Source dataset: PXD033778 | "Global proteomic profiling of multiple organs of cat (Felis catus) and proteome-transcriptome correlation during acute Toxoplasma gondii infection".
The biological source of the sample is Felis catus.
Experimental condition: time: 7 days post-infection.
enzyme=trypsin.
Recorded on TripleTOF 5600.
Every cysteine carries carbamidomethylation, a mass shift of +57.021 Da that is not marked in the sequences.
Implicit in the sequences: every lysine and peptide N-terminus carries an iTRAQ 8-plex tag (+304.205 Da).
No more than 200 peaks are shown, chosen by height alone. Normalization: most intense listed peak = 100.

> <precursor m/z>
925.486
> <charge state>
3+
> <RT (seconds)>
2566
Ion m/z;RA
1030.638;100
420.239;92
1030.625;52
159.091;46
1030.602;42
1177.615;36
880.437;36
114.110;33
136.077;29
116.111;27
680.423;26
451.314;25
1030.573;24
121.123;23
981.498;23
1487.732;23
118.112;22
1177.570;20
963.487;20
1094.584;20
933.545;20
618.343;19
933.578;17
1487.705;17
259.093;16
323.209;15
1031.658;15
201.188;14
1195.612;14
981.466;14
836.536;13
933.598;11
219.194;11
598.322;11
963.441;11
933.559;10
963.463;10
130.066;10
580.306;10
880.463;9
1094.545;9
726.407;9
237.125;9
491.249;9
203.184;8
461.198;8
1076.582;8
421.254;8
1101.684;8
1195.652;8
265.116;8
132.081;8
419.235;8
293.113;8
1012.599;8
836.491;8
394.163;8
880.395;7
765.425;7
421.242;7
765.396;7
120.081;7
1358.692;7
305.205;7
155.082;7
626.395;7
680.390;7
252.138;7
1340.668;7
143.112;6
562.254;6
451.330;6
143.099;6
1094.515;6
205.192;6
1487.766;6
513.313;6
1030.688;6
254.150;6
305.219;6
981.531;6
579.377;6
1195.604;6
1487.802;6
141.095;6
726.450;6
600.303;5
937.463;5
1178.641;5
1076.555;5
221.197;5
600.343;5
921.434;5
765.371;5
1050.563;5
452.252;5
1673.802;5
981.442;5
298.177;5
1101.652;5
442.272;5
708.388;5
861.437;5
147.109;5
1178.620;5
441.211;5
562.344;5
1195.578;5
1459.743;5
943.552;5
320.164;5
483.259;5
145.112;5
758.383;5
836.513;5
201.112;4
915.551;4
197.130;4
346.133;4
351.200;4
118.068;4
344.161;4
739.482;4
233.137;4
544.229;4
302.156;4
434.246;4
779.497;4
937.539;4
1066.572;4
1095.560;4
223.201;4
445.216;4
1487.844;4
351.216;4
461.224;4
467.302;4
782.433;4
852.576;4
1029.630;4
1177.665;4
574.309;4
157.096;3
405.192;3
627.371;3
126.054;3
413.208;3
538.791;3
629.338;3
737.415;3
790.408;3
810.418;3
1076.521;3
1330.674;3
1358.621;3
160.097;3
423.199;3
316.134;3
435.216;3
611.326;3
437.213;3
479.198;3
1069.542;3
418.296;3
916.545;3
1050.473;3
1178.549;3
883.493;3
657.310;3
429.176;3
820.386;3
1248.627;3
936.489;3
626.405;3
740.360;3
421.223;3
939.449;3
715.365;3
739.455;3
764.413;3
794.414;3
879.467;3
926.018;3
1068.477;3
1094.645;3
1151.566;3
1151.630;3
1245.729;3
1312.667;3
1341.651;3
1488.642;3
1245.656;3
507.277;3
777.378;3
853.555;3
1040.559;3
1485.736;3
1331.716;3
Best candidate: DPTFDTITYEWAPPGVTQK (prob. 0.99)
Calculated mass: 2773.4424 Da | Source protein: LIM and cysteine rich domains 1 (LMCD1, A0ABI7VXJ9) | Position in protein: 110-128 | Residues the ladder does not order: P2-T3
Peak assignments: y1 = 451.314; y2 = 579.377; y3 = 680.423; y4 = 779.497; y5 = 836.513; y6 = 933.559; y7 = 1030.625; y8 = 1101.652; b1 = 420.239; b3 = 618.343; b4 = 765.396; b5 = 880.437; b6 = 981.498; b7 = 1094.584; b8 = 1195.612; b9 = 1358.692; b10 = 1487.732; b11 = 1673.802; y2-NH3 = 562.344; y6-H2O = 915.551; y7-H2O = 1012.599; b6-H2O = 963.463; b7-H2O = 1076.555; b8-H2O = 1177.615; b9-H2O = 1340.668; a4 = 737.415; a7 = 1066.572; internal-PGV = 254.150; internal-TYE = 394.163; internal-PPGVT = 452.252; internal-PGVTQ = 483.259; internal-PTFDT = 562.254; internal-PPGVTQ = 580.306; imm. Y = 136.077; imm. W = 159.091; tag reporter = 114.110; tag reporter = 116.111; tag reporter = 118.112; tag reporter = 121.123; imm. W M+1 = 160.097; b1 M+1 = 421.242; b8-H2O M+1 = 1178.620